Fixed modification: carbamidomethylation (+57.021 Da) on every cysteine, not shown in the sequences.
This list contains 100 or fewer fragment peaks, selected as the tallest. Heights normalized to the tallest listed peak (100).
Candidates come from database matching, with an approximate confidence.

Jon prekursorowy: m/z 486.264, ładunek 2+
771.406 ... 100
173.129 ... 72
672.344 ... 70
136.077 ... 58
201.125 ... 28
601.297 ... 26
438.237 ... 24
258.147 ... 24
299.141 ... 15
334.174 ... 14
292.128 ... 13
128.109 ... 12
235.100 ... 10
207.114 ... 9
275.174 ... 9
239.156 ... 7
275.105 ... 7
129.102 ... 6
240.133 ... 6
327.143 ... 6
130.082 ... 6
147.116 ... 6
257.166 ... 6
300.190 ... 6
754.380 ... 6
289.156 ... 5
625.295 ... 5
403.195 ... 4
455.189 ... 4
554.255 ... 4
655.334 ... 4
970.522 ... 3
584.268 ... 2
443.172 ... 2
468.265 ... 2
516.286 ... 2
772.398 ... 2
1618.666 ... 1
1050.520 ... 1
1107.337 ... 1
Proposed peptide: SLVAYYQK (0.99)
Modified residues: none
Chemical formula: C46H70N10O13
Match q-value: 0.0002
Observed mass: 970.513 Da
Explained peaks: 129.102 = y1-H2O | 136.077 = imm Y | 173.129 = a2 | 201.125 = b2 | 258.147 = y2-NH3 | 275.174 = y2 | 292.128 = internal YQ | 300.190 = b3 | 438.237 = y3 | 516.286 = b5-H2O | 584.268 = y4-NH3 | 601.297 = y4 | 672.344 = y5 | 754.380 = y6-NH3 | 771.406 = y6

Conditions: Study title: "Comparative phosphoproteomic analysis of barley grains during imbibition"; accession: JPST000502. Experimental condition: organism: Hordeum vulgare; strain: Golden Promise; material: embryo; extract: phosphopeptide enrichment (HAMMOC, titania). Proteins were proteolysed with trypsin. Note that the instrument was TripleTOF 5600.